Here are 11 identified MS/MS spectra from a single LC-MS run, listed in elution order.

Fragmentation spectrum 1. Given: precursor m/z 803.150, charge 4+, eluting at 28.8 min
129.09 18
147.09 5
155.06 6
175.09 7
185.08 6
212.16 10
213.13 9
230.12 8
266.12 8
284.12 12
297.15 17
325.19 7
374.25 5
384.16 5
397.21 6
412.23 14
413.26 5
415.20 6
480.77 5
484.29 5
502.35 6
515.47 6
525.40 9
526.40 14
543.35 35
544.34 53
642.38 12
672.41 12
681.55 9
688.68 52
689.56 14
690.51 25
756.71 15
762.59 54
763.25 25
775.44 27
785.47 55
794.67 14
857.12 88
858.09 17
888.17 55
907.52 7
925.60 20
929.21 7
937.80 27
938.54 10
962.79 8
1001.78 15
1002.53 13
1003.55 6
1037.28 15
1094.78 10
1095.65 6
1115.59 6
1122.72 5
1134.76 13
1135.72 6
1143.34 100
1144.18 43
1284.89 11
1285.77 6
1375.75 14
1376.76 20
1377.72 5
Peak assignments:
1143.34 → y22++
857.12 → y25+++
888.17 → y17++
937.80 → y18++
925.60 → b10
297.15 → a4
1001.78 → y19++
1037.28 → y20++
412.23 → b5
642.38 → b7
1284.89 → y25++
1094.78 → y21++
212.16 → b3
962.79 → y28+++
907.52 → b10-H2O
175.09 → y1
325.19 → b4
155.06 → b2
480.77 → y9++
413.26 → b5 isotope
384.16 → a5
Potential peptides:
* GPGLSTEPSVPDAQVSTRPSQSAGNADVNSKR (90%)
Modified residues: none
Calculated mass: 3208.5709 Da
Source protein: 28S rRNA (cytosine-C(5))-methyltransferase (Nop2, Q922K7)

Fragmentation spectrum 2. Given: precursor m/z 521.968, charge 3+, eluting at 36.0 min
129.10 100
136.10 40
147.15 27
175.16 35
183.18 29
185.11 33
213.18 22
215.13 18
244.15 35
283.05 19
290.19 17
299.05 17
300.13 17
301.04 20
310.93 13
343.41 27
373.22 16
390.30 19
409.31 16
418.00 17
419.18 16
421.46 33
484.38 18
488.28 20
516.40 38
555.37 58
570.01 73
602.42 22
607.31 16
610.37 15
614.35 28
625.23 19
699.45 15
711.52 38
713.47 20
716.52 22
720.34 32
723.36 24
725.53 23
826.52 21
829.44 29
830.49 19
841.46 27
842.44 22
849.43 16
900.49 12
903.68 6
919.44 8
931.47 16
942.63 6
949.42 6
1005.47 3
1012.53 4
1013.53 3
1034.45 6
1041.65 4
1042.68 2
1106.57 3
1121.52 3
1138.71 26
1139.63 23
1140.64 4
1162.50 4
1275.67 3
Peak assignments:
129.10 → y1-H2O
570.01 → y10++
136.10 → Imm-Y
244.15 → y2
421.46 → y7++
841.46 → y7
147.15 → y1
1138.71 → y10
723.36 → b7
1139.63 → y10 isotope
390.30 → y3-NH3
418.00 → y11+++
607.31 → y5
409.31 → b4-NH3
610.37 → b6
1041.65 → y9
1121.52 → y10-NH3
1042.68 → y9 isotope
Potential peptides:
* KSPLPSLPHSLYPK (99%)
Modified residues: none
Calculated mass: 1562.8821 Da
Source protein: Multiple PDZ domain protein (Mpdz, Q8VBX6)

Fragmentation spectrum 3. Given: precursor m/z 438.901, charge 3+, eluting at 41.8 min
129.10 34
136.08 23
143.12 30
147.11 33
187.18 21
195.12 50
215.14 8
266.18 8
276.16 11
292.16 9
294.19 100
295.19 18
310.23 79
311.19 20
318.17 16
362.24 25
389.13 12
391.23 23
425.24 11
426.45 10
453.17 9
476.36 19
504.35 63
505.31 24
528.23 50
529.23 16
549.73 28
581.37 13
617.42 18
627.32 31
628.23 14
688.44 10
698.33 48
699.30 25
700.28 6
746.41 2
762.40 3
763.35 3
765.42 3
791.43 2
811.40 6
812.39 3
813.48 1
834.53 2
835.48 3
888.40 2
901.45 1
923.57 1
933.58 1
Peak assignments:
294.19 → b3
310.23 → y2
504.35 → b5
195.12 → b2
528.23 → y4
698.33 → y6
129.10 → y1-H2O
147.11 → y1
627.32 → y5
699.30 → y6 isotope
505.31 → b5 isotope
136.08 → Imm-Y
391.23 → b4
476.36 → a5
617.42 → b6
529.23 → y4 isotope
628.23 → y5 isotope
276.16 → b3-H2O
425.24 → y3
688.44 → b7
292.16 → y2-H2O
266.18 → a3
811.40 → y7
812.39 → y7 isotope
Potential peptides:
* GHVPLIAVCDYK (99%)
Modified residues: none
Calculated mass: 1313.6802 Da
Source protein: Plectin (Plec, Q9QXS1)

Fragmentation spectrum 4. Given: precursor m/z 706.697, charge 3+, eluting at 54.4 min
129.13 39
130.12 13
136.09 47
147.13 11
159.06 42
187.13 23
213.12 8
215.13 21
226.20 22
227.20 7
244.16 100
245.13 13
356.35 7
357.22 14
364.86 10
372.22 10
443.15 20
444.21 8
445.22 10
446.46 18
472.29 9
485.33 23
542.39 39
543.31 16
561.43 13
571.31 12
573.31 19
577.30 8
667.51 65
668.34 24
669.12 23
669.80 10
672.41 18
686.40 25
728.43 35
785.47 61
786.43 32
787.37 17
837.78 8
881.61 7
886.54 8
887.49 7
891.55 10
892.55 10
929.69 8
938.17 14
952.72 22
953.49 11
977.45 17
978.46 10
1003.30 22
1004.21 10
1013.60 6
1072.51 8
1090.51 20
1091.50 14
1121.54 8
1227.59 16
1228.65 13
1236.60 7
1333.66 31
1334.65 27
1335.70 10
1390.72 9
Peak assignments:
244.16 → y2
667.51 → y11++
785.47 → b7
136.09 → Imm-Y
159.06 → Imm-W
129.13 → y1-H2O
542.39 → y5
728.43 → y6
786.43 → b7 isotope
1333.66 → y11
1334.65 → y11 isotope
686.40 → b6
485.33 → y4
187.13 → a2
1003.30 → y17++
226.20 → y2-H2O
952.72 → y16++
215.13 → b2
573.31 → b5
446.46 → y7++
1227.59 → b11
543.31 → y5 isotope
357.22 → y3
938.17 → b16++
1228.65 → b11 isotope
561.43 → y9++
147.13 → y1
364.86 → y6++
445.22 → b4
891.55 → y7
1390.72 → b12
837.78 → y14++
1121.54 → y9
881.61 → b15++
1236.60 → y10
Potential peptides:
* LTDDKLVPDDDYWGKIPK (99%)
Modified residues: none
Calculated mass: 2117.0681 Da
Source protein: Supervillin (Svil, Q8K4L3)

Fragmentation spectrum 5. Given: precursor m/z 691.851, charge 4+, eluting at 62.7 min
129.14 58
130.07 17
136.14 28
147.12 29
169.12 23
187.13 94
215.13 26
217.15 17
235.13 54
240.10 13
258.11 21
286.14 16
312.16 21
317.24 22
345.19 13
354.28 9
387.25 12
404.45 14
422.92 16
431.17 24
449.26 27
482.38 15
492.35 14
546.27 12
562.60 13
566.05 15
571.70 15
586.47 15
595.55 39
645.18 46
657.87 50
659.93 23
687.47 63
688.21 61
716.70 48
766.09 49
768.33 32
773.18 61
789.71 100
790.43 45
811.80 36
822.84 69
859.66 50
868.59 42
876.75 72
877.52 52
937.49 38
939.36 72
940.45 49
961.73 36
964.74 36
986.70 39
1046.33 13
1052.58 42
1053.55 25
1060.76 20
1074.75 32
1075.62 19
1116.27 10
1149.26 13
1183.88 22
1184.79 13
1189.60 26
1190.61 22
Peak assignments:
876.75 → y24+++
939.36 → y8
687.47 → prec-H2O++++
773.18 → b7 or y21+++
129.14 → y1-H2O
235.13 → b2
940.45 → y8 isotope
645.18 → b6
1052.58 → y9
868.59 → y15++
964.74 → b18++
147.12 → y1
136.14 → Imm-Y
449.26 → b4
1189.60 → y10
1053.55 → y9 isotope
431.17 → b4-H2O
317.24 → y3
1190.61 → y10 isotope
1060.76 → y19++
217.15 → b2-H2O
422.92 → b8++
586.47 → b12++
571.70 → b16+++
345.19 → y6++
546.27 → b5
387.25 → b7++
Potential peptides:
* HPVDPVKANAAAYLQHLCFENEGIK (99%)
Modified residues: none
Calculated mass: 2763.3803 Da
Source protein: Splicing regulator ARVCF (Arvcf, P98203)

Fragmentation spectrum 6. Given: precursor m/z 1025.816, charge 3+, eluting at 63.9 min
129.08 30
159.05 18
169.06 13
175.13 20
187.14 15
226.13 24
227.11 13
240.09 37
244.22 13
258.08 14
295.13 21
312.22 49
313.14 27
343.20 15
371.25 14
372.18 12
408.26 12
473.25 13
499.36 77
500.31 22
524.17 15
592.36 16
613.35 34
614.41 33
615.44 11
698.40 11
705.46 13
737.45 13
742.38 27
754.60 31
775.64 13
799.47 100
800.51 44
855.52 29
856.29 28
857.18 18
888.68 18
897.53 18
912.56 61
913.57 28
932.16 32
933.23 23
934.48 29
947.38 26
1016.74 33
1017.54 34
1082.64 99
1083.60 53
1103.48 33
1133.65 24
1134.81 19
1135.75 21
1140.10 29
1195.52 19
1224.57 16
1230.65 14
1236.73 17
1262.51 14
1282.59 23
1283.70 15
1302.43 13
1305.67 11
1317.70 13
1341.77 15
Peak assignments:
799.47 → y7
1082.64 → y10
499.36 → y4
912.56 → y8
1083.60 → y10 isotope
800.51 → y7 isotope
614.41 → y5
932.16 → b17-H2O++
754.60 → y14++
913.57 → y8 isotope
742.38 → y6
947.38 → b9
1133.65 → y20++
500.31 → y4 isotope
175.13 → y1
1195.52 → a11
897.53 → b16++
473.25 → b5-H2O
615.44 → y5 isotope
Potential peptides:
* TSNSTESCHLYEESPQSIGLLGQDPNLR (90%)
Modified residues: none
Calculated mass: 3074.4251 Da
Source protein: Protein TASOR (Tasor, Q69ZR9)

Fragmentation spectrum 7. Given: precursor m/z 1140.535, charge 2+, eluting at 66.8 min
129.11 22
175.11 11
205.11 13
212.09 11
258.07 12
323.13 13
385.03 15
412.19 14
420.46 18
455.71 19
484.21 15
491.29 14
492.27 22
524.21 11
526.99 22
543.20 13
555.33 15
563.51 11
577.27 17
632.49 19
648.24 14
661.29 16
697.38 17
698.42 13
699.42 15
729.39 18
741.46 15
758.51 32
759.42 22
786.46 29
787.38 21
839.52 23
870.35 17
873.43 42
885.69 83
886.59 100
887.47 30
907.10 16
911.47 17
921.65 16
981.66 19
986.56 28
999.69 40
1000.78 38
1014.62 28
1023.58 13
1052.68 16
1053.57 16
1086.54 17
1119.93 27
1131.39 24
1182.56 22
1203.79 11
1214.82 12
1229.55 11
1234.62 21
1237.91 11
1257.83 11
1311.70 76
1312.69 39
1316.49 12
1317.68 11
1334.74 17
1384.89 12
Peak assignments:
1311.70 → y12
873.43 → y8
1312.69 → y12 isotope
786.46 → y7
986.56 → y9
129.11 → y1-H2O
632.49 → y5
729.39 → y6
577.27 → b5
648.24 → b6
205.11 → a2
Potential peptides:
* MTSQEAACFPDIISGPQQTQK (90%)
Modified residues: none
Calculated mass: 2279.0562 Da
Source protein: Lysine-specific histone demethylase 1A (Kdm1a, Q6ZQ88)

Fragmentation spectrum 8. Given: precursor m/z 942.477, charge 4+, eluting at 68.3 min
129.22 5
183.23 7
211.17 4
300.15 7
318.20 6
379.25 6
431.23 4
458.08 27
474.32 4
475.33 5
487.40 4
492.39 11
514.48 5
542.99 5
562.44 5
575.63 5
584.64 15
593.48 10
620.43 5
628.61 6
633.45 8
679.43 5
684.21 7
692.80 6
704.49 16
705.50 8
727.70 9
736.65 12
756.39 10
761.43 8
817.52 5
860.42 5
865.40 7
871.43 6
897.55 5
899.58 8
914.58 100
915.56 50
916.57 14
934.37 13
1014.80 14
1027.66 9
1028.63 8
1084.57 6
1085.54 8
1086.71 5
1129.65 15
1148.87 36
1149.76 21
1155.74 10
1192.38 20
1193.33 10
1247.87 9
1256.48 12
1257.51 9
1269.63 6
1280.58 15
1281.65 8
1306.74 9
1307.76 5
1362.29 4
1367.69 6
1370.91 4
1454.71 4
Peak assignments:
914.58 → y10
915.56 → y10 isotope
1148.87 → y23++
458.08 → y10++
1192.38 → y24++
704.49 → y8
1256.48 → y25++
736.65 → b13++
492.39 → b4
593.48 → b10++
1155.74 → y12
1027.66 → y11
1306.74 → b24++
899.58 → b7
633.45 → y7
705.50 → y8 isotope
1367.69 → b12-NH3
1084.57 → b9
379.25 → b3
817.52 → y9
562.44 → y6
475.33 → b4-NH3
542.99 → b9++
514.48 → y11++
897.55 → y10-NH3
1454.71 → b13-NH3
474.32 → b4-H2O
1370.91 → b25++
Potential peptides:
* QIHLPYFGQTAQSPSDMKPDGNAQQLPIAATSVGAK (90%)
Modified residues: none
Calculated mass: 3765.8785 Da

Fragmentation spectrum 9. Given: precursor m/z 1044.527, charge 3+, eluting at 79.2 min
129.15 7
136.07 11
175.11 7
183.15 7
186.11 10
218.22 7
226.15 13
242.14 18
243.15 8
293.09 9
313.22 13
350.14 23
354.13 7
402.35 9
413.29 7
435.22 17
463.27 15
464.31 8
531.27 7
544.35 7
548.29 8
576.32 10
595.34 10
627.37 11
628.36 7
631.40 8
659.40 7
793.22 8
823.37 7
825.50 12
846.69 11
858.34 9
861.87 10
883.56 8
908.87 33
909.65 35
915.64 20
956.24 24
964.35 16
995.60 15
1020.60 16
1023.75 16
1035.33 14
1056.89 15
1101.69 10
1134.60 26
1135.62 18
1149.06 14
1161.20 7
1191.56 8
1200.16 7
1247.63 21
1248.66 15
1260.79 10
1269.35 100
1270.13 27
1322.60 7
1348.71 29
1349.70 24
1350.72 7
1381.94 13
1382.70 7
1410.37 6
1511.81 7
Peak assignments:
1269.35 → y23++
1348.71 → y12-NH3
956.24 → y17++
1349.70 → y12-NH3 isotope
915.64 → y8
242.14 → b2
964.35 → y27+++
1020.60 → y18++
1381.94 → y25++
313.22 → b3
136.07 → Imm-Y
846.69 → y23+++
595.34 → b6
1260.79 → y11-H2O or y23-NH3++
858.34 → y7 or y15++
1191.56 → y10
631.40 → y5
129.15 → y1-H2O
1410.37 → y26++
Potential peptides:
* IQAGPQPEEAAEPVDFSSSYLGQVLNTRK (90%)
Modified residues: none
Calculated mass: 3130.5571 Da
Source protein: Spindle and centriole-associated protein 1 (Spice1, Q8C804)

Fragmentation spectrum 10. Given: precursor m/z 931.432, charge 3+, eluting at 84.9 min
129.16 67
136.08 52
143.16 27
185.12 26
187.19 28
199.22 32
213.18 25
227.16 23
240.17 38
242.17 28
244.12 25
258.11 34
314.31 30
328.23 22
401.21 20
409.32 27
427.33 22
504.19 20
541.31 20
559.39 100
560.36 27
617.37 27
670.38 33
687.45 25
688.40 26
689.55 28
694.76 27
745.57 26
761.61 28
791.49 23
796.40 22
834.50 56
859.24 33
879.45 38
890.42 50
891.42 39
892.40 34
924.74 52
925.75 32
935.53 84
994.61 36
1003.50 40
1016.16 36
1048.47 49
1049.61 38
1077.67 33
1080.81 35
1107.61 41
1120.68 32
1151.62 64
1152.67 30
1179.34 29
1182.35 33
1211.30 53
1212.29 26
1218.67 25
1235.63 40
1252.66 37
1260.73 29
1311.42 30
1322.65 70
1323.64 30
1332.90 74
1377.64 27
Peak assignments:
559.39 → y5
935.53 → y8
1332.90 → y23++
129.16 → b2 or y1-H2O
1151.62 → y10
834.50 → y7
136.08 → Imm-Y
1048.47 → y9
1049.61 → y9 isotope
1252.66 → y11
859.24 → y15++
1152.67 → y10 isotope
689.55 → b13++
617.37 → b6
560.36 → y5 isotope
1377.64 → b13
687.45 → y6
244.12 → b3
541.31 → y5-H2O
504.19 → b5
Potential peptides:
* AGDMELKPFSGEDYTCITFQPDLSK (99%)
Modified residues: none
Calculated mass: 2791.2721 Da
Source protein: DNA topoisomerase 2-alpha (Top2a, Q01320)

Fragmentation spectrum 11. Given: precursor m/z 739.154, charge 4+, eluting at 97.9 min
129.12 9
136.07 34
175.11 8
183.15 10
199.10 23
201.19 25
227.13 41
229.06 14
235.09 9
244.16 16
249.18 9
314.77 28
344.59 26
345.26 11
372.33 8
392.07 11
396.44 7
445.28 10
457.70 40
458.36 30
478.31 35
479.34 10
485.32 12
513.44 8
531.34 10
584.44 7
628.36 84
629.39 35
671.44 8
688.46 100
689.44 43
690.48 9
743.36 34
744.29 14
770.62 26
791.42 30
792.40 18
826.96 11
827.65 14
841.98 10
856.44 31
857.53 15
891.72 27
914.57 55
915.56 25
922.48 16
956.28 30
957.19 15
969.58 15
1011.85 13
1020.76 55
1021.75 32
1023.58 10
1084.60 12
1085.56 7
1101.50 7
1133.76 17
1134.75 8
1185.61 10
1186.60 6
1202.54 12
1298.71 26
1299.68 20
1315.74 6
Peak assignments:
688.46 → y6
628.36 → b6
1020.76 → b18++
914.57 → y8
689.44 → y6 isotope
227.13 → y2-NH3
457.70 → y8++
478.31 → y4
629.39 → b6 isotope
743.36 → b7
856.44 → b8
956.28 → b17++
314.77 → b6++
891.72 → b16++
1298.71 → b12
770.62 → b14++
915.56 → y8 isotope
1299.68 → b12 isotope
1133.76 → b20++
244.16 → y2
969.58 → b9
857.53 → b8 isotope
744.29 → b7 isotope
485.32 → b9++ or a5
1084.60 → b10
826.96 → b15++
479.34 → y4 isotope
1185.61 → b11
129.12 → y1-H2O
513.44 → b5
671.44 → y6-NH3
1085.56 → b10 isotope
1186.60 → b11 isotope
Potential peptides:
* ARATLDDLLDTLKLLEEEPEPLPHPK (99%)
Modified residues: none
Calculated mass: 2952.5808 Da
Source protein: Centrosomal protein of 131 kDa (Cep131, Q62036)

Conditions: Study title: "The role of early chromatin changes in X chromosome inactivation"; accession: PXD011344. The sample analysed here came from Mus musculus. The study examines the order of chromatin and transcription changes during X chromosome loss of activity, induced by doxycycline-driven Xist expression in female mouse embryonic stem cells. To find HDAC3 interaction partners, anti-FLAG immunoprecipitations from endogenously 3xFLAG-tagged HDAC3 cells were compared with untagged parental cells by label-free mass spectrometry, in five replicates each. Sample conditions: strain: TX1072 female embryonic stem cell line or derived clone; material: embryonic stem cell nuclear extract; extract: anti-FLAG immunoprecipitation, on-bead digest. Protease used: trypsin. Peptides were fragmented with HCD and the spectra were recorded on Orbitrap Fusion. Fragment masses are of low resolution, good to about 0.5 m/z.